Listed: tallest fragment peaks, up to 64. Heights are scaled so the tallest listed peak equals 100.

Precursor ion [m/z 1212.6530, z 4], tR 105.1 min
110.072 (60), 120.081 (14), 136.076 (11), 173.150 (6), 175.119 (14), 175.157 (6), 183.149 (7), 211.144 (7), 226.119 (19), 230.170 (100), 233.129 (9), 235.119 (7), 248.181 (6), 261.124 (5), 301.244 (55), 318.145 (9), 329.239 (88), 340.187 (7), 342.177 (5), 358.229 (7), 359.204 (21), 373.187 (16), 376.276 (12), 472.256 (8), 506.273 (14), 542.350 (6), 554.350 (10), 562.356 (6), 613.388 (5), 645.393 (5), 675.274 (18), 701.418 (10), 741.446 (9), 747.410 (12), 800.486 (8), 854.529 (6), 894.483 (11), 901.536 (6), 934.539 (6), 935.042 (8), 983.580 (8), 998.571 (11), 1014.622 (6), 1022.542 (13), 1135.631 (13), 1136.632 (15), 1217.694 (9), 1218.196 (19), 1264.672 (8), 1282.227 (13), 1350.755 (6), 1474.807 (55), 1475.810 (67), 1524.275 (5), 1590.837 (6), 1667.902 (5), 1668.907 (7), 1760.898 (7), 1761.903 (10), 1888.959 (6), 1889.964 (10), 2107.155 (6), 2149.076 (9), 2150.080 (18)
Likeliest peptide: [TMT6plex]-VPQFVTLFGEYK[TMT6plex]QPLLDQHPYGAGNDPLEIQFGAIFPSR (99%)
Molecular formula: C222[13C]8H342N52[15N]2O61 | Calculated mass: 4846.5529 Da | Mass error: +6.2 ppm | Backbone bonds with an ion: 21 of 38 | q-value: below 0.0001 | Precursor neutral mass: 4846.583 Da | Order not shown by the fragments: P2-Q3, F8-K12, P14-D17, Q18-H19, P20-Y21, G22-A23, G24-D26, P27-L28, G33-I35, P37-S38
Labelled peaks: 110.072: H immonium | 120.081: F immonium | 136.076: Y immonium | 175.119: y1 | 183.149: internal PL-CO | 211.144: internal PL | 226.119: internal PQ | 230.170: intact tag | 233.129: internal PY-CO | 235.119: internal HP | 261.124: internal PY | 301.244: a1 | 318.145: internal PYG | 329.239: b1 | 340.187: internal PLE | 342.177: y3-NH3 | 359.204: y3 | 373.187: internal PQF | 472.256: internal PQFV | 506.273: y4 | 554.350: b3 | 701.418: b4 | 747.410: y7 | 800.486: b5 | 894.483: y8 | 901.536: b6 | 934.539: b12++ | 935.042: b12++ iso1 | 998.571: b13++ | 1014.622: b7 | 1022.542: y9 | 1135.631: y10 | 1136.632: y10 iso1 | 1217.694: b17++ | 1218.196: b17++ iso1 | 1264.672: y11 | 1474.807: y13 | 1475.810: y13 iso1 | 1760.898: y16 | 1761.903: y16 iso1 | 1888.959: y18 | 1889.964: y18 iso1 | 2149.076: y20 | 2150.080: y20 iso1
Looks chimeric with: [TMT6plex]-QIAAQIEYM[Oxidation]IEQGFHPLIEFNEHSNPEEFYWTM[Oxidation]WK[TMT6plex]/4 at m/z 1212.35, with 376.276: y1 | 542.350: b3 | 562.356: y2 | 613.388: b4 | 741.446: b5 | 854.529: b6 | 983.580: b7

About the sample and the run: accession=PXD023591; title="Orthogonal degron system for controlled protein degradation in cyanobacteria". Sample origin: Synechococcus elongatus PCC 7942 = FACHB-805. Experimental condition: strain: PCC 7942; method: TMT labelling, nanoLC-MS/MS Q Exactive HF-X, HCD DDA; mixed conditions: uninduced, 2 h induced, 4 h induced degron system (3 replicates each). The protease used was trypsin.